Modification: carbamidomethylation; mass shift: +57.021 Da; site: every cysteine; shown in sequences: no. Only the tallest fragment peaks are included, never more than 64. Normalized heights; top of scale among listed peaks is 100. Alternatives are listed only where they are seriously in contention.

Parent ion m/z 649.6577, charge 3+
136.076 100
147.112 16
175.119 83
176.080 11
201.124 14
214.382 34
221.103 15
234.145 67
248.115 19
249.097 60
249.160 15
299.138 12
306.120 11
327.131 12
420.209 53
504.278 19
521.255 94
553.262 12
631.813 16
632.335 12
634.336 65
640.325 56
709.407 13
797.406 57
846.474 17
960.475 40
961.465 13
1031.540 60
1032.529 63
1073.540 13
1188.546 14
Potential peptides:
  MKENQKDIYYITGESK	99%
Formula: C85H135N21O29S
Precursor error: +2.9 ppm
Bond coverage: 8 of 15
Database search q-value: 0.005
Order not fixed by the main ion series: M1-D7, G13-E14
Ion assignments:
136.076 100 imm. Y
147.112 16 y1
175.119 83 ?
176.080 11 ?
201.124 14 ?
214.382 34 ?
221.103 15 ?
234.145 67 y2
248.115 19 ?
249.097 60 ?
249.160 15 ?
299.138 12 internal YY-CO
306.120 11 ?
327.131 12 internal YY
420.209 53 y4
504.278 19 ?
521.255 94 y5
553.262 12 ?
631.813 16 ?
632.335 12 ?
634.336 65 y6
640.325 56 ?
709.407 13 ?
797.406 57 y7
846.474 17 ?
960.475 40 y8
961.465 13 ?
1031.540 60 ?
1032.529 63 ?
1073.540 13 y9
1188.546 14 ?

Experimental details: The sample was prepared from Dreissena polymorpha. The study looks for immune proteins of the zebra mussel Dreissena polymorpha by exposing pooled hemolymph ex vivo for 4 h to the protozoan Cryptosporidium parvum or to RNA poly I:C (a virus mimic), against unexposed controls. Hemocytes and plasma were analysed separately by label-free shotgun proteomics, with five replicates per condition and compartment. Protein digestion was performed with trypsin. Instrument of acquisition: Q Exactive HF.